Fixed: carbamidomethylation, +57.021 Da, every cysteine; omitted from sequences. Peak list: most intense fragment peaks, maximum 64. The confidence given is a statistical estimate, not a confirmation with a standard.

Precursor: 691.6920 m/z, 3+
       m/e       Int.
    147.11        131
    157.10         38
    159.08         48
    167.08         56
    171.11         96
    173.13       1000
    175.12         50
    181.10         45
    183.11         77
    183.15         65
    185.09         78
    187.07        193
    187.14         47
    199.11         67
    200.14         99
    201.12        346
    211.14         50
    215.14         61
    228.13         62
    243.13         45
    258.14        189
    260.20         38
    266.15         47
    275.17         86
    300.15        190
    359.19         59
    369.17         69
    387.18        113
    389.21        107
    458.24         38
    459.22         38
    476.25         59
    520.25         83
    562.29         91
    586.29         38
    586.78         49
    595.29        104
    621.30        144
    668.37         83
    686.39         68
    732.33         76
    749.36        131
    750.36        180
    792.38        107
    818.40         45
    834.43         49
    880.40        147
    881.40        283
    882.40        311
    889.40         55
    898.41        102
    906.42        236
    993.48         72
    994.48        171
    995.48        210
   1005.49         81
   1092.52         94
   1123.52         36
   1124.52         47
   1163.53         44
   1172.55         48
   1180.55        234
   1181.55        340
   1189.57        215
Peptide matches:
#1 QVFTPLPTPSVNTENSVSR (0.99)
PTMs: none
Molecular formula: C90H145N25O31
Calculated mass: 2072.0538 Da
Mass error: +0.2 ppm
Share of listed intensity explained: 21%
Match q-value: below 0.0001
Taxon: Sparus aurata
Residues whose order the peaks leave open: Q1-V2, F3-T4, P5-L6, P7-T8, T13-E14, N15-S18
Peak assignments:
  175.12 y1
  200.14 a2
  228.13 b2
  458.24 b4-H2O
  459.22 b4-NH3
  476.25 b4
  562.29 y5
  586.29 y11-H2O 2+
  586.78 y11-NH3 2+
  595.29 y11 2+
  668.37 b6-H2O
  686.39 b6
  792.38 y7
  889.40 y8-NH3
  906.42 y8
  1005.49 y9
  1092.52 y10
  1172.55 y11-NH3
  1189.57 y11

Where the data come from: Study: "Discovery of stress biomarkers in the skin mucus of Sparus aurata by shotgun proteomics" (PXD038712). Material from Sparus aurata was analysed. Enzyme used for proteolysis: trypsin. Measured on Q Exactive.